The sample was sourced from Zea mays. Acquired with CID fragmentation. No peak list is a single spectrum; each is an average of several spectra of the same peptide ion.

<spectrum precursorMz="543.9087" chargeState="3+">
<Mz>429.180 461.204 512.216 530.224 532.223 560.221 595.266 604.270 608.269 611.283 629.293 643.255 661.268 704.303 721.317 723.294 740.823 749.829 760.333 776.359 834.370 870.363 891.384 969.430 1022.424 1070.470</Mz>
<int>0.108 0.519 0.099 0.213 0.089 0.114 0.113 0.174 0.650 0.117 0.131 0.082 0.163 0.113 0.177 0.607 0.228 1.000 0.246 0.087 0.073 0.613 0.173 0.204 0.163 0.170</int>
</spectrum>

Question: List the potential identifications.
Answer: MGAYHTVFDFGNDR, 99%

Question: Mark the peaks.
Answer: y4 461.204 | y5 608.269 | y6 723.294 | y7 870.363 | y8 969.430 | y9 1070.470 | y10++ 604.270 | y12++ 721.317 | y13++ 749.829 | b5 560.221 | b6 661.268 | b7 760.333 | b9 1022.424 | y10-H2O++ 595.266 | y13-H2O++ 740.823 | b6-H2O 643.255 | a5 532.223 | GAYH internal 429.180

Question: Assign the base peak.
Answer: m/z 749.829, ion y13++, the last 13 residues (GAYHTVFDFGNDR), charge 2+.

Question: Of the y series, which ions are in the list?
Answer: y4, y5, y6, y7, y8, y9, y10, y12 and y13.

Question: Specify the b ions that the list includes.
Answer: b5, b6, b7 and b9.